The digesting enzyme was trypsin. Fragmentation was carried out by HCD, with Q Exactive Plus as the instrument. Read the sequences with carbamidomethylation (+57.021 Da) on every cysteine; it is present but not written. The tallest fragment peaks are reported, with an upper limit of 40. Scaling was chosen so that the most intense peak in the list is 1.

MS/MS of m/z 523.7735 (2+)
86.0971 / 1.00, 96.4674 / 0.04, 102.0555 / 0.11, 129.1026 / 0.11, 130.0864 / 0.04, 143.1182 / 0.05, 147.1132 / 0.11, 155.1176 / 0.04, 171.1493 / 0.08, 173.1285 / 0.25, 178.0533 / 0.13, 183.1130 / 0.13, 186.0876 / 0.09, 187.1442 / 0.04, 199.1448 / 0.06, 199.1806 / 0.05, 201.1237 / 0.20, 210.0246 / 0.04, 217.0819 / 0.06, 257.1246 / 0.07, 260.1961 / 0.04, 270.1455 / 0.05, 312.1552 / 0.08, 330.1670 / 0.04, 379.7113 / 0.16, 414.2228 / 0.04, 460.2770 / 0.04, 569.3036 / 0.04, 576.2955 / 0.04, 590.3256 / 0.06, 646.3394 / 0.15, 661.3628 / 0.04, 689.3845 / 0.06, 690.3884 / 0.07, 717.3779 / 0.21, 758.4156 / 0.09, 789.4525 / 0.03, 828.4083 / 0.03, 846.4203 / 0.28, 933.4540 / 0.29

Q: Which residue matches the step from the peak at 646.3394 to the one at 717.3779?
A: The gap comes to 71.0385. The residue that fits is alanine (A), residue mass 71.0371.

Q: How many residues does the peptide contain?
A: The peptide is 10 residues long.

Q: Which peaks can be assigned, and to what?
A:
mz,ion
147.1132,y(1) +K
260.1961,y(2) +L
460.2770,y(4) +EA
646.3394,y(6) +GE
717.3779,y(7) +A
846.4203,y(8) +E
933.4540,y(9) +S
201.1237,b(2) +LS
330.1670,b(3) +E
129.1026,y(1)-H2O
130.0864,y(1)-NH3
828.4083,y(8)-H2O
183.1130,b(2)-H2O
312.1552,b(3)-H2O
173.1285,a(2)
217.0819,SE internal
86.0971,immonium L/I
102.0555,immonium E

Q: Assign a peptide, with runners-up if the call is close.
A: LSEAGEEALK
How sure: high

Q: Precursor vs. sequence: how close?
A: Theory gives m/z 523.7719; the error is then +3.1 ppm.

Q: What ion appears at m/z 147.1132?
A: m/z 147.1132 represents y(1), namely the last residue (K), charge 1+.